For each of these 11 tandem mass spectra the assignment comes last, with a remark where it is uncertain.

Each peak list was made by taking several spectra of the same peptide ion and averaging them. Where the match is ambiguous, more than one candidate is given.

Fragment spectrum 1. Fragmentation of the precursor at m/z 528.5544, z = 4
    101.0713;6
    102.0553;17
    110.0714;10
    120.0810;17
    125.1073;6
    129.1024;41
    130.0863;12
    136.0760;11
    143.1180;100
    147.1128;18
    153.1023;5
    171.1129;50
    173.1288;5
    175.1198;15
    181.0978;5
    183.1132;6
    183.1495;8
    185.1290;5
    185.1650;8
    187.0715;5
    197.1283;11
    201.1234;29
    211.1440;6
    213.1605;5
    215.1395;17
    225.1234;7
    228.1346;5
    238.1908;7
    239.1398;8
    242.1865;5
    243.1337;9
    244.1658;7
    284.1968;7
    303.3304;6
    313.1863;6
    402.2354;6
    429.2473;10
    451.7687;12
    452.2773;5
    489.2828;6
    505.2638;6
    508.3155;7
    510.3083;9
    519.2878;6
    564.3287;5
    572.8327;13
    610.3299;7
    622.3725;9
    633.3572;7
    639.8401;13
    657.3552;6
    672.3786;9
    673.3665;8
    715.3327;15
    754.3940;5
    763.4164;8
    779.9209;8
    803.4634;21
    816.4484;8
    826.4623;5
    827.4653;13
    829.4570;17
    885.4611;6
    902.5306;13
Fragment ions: 147.11 y1+, 505.26 y4+, 633.36 y5+, 803.46 y7+, 402.24 y7++, 902.53 y8+, 451.77 y8++, 508.32 y9++, 572.83 y10++, 622.37 y11++, 779.92 y14++, 829.46 y15++, 171.11 b2+, 284.20 b3+, 129.10 y1-H2O+, 130.09 y1-NH3+, 153.10 b2-H2O+, 143.12 a2+, 185.17 int IV-CO, 187.07 int GE, 213.16 int IV, 215.14 int EI-CO, 225.12 int EI-H2O, 242.19 int IK, 243.13 int EI, 101.07 immonium Q, 102.06 immonium E, 452.28 y8++ M+1
Putative peptide: GIIK(ac)VGEEVEIVGIKETQK
Estimated probability: 95%

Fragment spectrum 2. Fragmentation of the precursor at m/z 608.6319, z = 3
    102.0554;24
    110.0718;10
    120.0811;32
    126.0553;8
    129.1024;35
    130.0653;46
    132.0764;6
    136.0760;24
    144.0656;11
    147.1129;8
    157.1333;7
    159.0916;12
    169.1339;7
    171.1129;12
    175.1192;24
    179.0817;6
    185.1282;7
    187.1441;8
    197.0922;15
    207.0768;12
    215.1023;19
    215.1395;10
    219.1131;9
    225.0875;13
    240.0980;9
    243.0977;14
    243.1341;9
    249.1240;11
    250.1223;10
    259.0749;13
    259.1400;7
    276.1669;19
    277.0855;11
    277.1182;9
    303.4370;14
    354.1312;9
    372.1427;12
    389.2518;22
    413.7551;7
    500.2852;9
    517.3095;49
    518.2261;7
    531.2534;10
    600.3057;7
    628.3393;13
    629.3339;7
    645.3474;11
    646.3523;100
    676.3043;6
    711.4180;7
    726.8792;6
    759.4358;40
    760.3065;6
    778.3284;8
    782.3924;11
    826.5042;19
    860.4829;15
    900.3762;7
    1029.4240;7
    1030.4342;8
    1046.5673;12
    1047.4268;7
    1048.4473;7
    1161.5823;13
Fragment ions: 175.12 y1+, 276.17 y2+, 389.25 y3+, 517.31 y4+, 646.35 y5+, 759.44 y6+, 860.48 y7+, 1046.57 y8+, 1161.58 y9+, 645.35 y10++, 726.88 y11++, 243.10 b2+, 372.14 b3+, 778.33 b6+, 259.14 y2-NH3+, 500.29 y4-NH3+, 628.34 y5-H2O+, 782.39 y12-H2O++, 225.09 b2-H2O+, 354.13 b3-H2O+, 144.07 a1+, 215.10 a2+, 187.14 int TI-CO, 215.14 int TI, 243.13 int IE, 531.25 int KDWT, 102.06 immonium E, 136.08 immonium Y, 159.09 immonium W, 629.33 y5-H2O+ M+1
Putative peptide: (ac)-EAEYKDWTIEQITR
Estimated probability: 99%

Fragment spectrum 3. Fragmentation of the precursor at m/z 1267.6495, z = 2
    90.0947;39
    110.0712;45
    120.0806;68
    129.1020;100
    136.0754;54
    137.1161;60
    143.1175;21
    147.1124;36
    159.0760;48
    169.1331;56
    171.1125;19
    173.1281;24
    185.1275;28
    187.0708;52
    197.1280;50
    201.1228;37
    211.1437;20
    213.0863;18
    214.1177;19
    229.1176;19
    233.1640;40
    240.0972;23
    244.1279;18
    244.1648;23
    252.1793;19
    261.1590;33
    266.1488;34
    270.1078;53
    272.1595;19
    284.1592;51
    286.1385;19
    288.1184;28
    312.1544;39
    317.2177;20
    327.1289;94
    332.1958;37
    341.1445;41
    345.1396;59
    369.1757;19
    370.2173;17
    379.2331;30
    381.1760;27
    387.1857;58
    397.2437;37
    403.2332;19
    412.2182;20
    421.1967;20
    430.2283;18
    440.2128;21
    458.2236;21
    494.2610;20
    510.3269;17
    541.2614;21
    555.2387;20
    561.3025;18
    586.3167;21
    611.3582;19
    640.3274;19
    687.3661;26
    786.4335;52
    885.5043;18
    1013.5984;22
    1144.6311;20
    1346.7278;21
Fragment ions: 370.22 y4+, 611.36 y6+, 1144.63 y10+, 261.16 b2+, 332.20 b3+, 403.23 b4+, 137.12 y1-H2O+, 233.16 a2+, 110.07 immonium H, 120.08 immonium F, 136.08 immonium Y
Putative peptide: FIAAAANYPENIDPWHILQTGGK(+8)
Estimated probability: 90%

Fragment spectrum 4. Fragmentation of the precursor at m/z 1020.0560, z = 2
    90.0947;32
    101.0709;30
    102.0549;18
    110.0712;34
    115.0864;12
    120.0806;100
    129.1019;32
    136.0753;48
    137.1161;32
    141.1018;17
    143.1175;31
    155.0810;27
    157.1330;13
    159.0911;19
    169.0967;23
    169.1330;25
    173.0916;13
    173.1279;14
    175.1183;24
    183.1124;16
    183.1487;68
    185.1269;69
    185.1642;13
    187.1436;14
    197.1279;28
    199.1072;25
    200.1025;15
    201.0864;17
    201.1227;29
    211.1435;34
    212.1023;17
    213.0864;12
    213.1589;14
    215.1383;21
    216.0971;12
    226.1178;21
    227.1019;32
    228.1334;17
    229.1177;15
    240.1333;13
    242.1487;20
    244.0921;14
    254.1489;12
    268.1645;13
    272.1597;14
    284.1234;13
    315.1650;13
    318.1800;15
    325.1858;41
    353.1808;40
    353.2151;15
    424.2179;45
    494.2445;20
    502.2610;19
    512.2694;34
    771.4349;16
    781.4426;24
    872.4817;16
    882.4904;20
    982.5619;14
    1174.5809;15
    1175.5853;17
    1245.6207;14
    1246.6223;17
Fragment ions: 185.13 y1+, 353.22 y3+, 173.09 b2+, 315.17 b4+, 1175.59 b12+, 155.08 b2-H2O+, 226.12 b3-H2O+, 102.05 immonium E, 120.08 immonium F
Putative peptide: ATAAEFGIELTAIGELVPAR(+10)
Estimated probability: 90%

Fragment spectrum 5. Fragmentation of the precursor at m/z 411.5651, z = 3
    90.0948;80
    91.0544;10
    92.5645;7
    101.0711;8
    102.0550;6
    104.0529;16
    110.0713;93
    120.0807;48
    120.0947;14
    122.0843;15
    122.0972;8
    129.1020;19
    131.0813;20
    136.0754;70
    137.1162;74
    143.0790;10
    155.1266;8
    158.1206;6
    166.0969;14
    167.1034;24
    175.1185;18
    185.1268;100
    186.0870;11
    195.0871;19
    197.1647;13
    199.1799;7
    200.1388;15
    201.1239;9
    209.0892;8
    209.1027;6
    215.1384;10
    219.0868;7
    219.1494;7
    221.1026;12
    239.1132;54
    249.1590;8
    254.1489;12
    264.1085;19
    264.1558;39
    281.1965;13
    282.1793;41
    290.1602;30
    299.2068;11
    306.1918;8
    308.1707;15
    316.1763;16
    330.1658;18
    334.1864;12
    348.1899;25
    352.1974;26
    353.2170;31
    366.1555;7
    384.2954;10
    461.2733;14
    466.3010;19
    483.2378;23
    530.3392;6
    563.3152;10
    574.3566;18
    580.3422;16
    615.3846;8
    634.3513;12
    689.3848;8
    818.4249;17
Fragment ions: 185.13 y1+, 282.18 y2+, 353.22 y3+, 466.30 y4+, 580.34 y5+, 239.11 b2+, 352.20 b3+, 483.24 b4+, 563.32 y5-NH3+, 634.35 y6-NH3+, 221.10 b2-H2O+, 334.19 b3-H2O+, 104.05 immonium M, 110.07 immonium H
Putative peptide: HTIMVANLAPR(+10)
Estimated probability: 99%

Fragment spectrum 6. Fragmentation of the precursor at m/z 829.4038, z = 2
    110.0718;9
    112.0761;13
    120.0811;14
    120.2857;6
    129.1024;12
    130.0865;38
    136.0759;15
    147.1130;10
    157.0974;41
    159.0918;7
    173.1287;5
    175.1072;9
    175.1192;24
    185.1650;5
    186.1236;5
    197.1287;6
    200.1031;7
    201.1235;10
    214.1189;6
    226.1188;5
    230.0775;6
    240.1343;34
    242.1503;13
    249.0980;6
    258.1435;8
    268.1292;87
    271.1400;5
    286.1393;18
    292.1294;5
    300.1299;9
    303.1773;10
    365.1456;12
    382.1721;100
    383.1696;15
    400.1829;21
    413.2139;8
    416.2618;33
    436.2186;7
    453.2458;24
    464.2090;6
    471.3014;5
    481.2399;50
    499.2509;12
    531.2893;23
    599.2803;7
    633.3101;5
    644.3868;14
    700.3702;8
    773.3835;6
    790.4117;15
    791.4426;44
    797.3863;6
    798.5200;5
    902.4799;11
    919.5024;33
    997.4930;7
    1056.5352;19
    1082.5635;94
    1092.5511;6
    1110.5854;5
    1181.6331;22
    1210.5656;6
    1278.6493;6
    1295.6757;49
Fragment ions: 175.12 y1+, 303.18 y2+, 416.26 y3+, 531.29 y4+, 791.44 y6+, 919.50 y7+, 1082.56 y8+, 1181.63 y9+, 1295.68 y10+, 902.48 y7-NH3+, 1278.65 y10-NH3+, 120.08 immonium F, 136.08 immonium Y
Putative peptide: M(ox)SQNVYQFIDLQR
Estimated probability: 99%

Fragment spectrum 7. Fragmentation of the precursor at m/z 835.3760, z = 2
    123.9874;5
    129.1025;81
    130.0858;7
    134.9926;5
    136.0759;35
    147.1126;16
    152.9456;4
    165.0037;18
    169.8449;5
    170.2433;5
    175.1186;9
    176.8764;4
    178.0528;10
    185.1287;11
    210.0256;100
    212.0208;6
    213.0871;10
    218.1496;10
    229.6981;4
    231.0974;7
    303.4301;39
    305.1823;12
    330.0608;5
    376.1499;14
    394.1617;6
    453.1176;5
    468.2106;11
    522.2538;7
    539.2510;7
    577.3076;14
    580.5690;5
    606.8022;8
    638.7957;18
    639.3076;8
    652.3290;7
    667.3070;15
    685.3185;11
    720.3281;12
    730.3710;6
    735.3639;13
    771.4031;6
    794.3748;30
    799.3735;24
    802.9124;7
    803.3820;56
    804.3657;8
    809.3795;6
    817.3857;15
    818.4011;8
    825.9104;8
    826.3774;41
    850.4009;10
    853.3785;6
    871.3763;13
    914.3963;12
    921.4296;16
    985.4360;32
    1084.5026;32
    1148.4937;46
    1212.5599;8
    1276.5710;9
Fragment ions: 147.11 y1+, 218.15 y2+, 305.18 y3+, 468.21 y4+, 539.25 y5+, 652.33 y6+, 799.37 y7+, 914.40 y8+, 985.44 y9+, 1148.49 y10+, 1276.57 y11+, 638.80 y11++, 720.33 y12++, 231.10 b2+, 394.16 b3+, 522.25 b4+, 685.32 b5+, 871.38 b7+, 129.10 y1-H2O+, 130.09 y1-NH3+, 735.36 y7-CH4SO+, 850.40 y8-CH4SO+, 921.43 y9-CH4SO+, 1084.50 y10-CH4SO+, 606.80 y11-CH4SO++, 213.09 b2-H2O+, 376.15 b3-H2O+, 667.31 b5-H2O+, 853.38 b7-H2O+, 803.38 precursor-CH4SO++, 826.38 precursor-H2O++, 136.08 immonium Y, 639.31 y11++ M+1
Putative peptide: ETYKYADM(ox)LAM(diox)SAK
Estimated probability: 99%

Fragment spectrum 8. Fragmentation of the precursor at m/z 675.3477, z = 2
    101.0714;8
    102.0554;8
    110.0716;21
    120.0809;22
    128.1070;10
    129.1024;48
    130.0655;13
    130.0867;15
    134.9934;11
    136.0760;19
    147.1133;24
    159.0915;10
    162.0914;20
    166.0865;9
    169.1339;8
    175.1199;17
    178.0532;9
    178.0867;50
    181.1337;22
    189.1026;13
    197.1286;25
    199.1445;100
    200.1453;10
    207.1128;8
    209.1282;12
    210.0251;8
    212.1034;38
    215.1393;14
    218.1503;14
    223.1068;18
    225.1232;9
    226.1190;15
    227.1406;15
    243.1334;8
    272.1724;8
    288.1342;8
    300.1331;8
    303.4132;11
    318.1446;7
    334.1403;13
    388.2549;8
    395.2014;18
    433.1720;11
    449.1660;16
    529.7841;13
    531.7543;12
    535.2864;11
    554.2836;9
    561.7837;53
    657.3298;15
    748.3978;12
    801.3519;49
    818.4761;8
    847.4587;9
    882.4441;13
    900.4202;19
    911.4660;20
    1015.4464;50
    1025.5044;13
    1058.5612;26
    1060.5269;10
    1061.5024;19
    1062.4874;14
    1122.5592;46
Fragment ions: 147.11 y1+, 218.15 y2+, 388.25 y4+, 535.29 y5+, 748.40 y7+, 911.47 y8+, 1025.50 y9+, 1122.56 y10+, 561.78 y10++, 129.10 y1-H2O+, 130.09 y1-NH3+, 847.46 y8-CH4SO+, 1058.56 y10-CH4SO+, 529.78 y10-CH4SO++, 318.14 int M(ox)GL, 136.08 immonium Y
Putative peptide: (carb)-AIPNYNVM(ox)GLAK
Estimated probability: 99%

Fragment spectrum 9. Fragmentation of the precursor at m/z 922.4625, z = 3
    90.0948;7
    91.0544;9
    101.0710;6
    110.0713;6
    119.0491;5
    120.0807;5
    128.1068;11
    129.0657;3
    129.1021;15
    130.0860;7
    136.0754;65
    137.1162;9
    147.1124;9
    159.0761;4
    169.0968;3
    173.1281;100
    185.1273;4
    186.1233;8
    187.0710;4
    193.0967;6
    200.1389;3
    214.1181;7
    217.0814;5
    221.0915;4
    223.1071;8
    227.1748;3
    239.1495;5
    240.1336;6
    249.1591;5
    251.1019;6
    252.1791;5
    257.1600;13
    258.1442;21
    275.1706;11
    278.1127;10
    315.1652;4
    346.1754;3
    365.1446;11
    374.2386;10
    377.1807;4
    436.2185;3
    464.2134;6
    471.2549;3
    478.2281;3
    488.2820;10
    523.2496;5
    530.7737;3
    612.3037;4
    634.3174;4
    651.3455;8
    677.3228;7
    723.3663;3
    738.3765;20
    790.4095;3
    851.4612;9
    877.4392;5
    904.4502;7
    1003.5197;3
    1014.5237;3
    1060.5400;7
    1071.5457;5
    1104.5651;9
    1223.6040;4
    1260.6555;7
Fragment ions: 147.11 y1+, 275.17 y2+, 374.24 y3+, 488.28 y4+, 651.35 y5+, 738.38 y6+, 851.46 y7+, 1014.52 y8+, 1071.55 y9+, 129.10 y1-H2O+, 130.09 y1-NH3+, 257.16 y2-H2O+, 258.14 y2-NH3+, 471.25 y4-NH3+, 634.32 y5-NH3+, 790.41 b7-NH3+, 101.07 a1+, 315.17 int SIN, 365.14 int SYN, 377.18 int YNV, 464.21 int SYNV, 478.23 int LSYN, 136.08 immonium Y
Putative peptide: QDK(+8)SINLMEM(ox)PGLNVGYLSYNVQK
Estimated probability: 50%
Competing matches: QDK(+8)SINLM(ox)EMPGLNVGYLSYNVQK (prob. 40%)

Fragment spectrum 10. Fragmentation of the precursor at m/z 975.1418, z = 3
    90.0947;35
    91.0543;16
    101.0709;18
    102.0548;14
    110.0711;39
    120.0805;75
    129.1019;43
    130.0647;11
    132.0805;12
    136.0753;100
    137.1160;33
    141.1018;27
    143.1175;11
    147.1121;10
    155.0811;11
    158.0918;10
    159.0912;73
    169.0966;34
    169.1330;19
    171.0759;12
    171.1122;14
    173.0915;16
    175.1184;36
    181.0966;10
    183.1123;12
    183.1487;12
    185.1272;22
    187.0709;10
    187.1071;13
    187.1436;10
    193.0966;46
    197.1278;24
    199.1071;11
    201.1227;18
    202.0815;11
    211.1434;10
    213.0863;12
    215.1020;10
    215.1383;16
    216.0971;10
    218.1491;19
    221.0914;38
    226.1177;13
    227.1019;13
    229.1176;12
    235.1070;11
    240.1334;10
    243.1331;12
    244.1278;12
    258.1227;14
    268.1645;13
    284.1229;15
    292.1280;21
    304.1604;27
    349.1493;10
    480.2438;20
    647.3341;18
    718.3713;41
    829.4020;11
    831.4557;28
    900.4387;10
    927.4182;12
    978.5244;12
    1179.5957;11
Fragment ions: 175.12 y1+, 304.16 y2+, 647.33 y5+, 718.37 y6+, 831.46 y7+, 978.52 y8+, 1179.60 y10+, 221.09 b2+, 292.13 b3+, 158.09 y1-NH3+, 193.10 a2+, 155.08 int AT-H2O, 173.09 int AT, 183.11 int SL-H2O, 185.13 int IA, 187.14 int TI-CO, 197.13 int TI-H2O, 201.12 int SL, 202.08 int SN, 215.14 int TI, 229.12 int LD, 235.11 int YA, 243.13 int IE, 258.12 int AW, 349.15 int SNF, 102.05 immonium E, 110.07 immonium H, 120.08 immonium F, 136.08 immonium Y, 159.09 immonium W
Putative peptide: GYAWLDTGTHQ(deam)SLIEASNFIATIEER
Estimated probability: 80%
Competing matches: GYAWLDTGTHQSLIEASN(deam)FIATIEER (prob. 5%)

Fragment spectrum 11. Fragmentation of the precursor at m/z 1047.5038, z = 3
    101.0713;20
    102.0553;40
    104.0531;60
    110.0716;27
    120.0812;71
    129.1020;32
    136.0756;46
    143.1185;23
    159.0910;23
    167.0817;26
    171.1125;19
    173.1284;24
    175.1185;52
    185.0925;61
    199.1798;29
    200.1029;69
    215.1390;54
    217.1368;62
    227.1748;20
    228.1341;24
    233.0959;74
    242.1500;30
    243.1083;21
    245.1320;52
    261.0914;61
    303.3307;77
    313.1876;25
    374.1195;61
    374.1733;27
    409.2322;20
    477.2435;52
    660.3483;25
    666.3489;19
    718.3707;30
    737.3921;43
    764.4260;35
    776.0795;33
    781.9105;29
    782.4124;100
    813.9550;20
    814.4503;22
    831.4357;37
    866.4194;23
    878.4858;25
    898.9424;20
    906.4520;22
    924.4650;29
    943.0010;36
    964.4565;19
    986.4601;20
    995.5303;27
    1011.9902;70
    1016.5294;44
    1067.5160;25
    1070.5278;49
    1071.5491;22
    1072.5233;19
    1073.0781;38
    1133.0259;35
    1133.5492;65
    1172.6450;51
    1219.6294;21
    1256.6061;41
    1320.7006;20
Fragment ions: 175.12 y1+, 477.24 y4+, 737.39 y6+, 866.42 y7+, 1070.53 y9+, 1256.61 y10+, 898.94 y14++, 1011.99 y16++, 1133.03 y18++, 261.09 b2+, 1067.52 y17-NH3++, 102.06 a1+, 233.10 a2+, 101.07 immonium Q, 104.05 immonium M, 110.07 immonium H, 120.08 immonium F, 159.09 immonium W, 1071.55 y9+ M+1
Putative peptide: EMM(ox)LELINQPEHFKQWFGEFISQSR
Estimated probability: 80%
Competing matches: EM(ox)MLELINQPEHFKQWFGEFISQSR (prob. 10%)

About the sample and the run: The sample material stems from Escherichia coli. Which fragmentation method? HCD.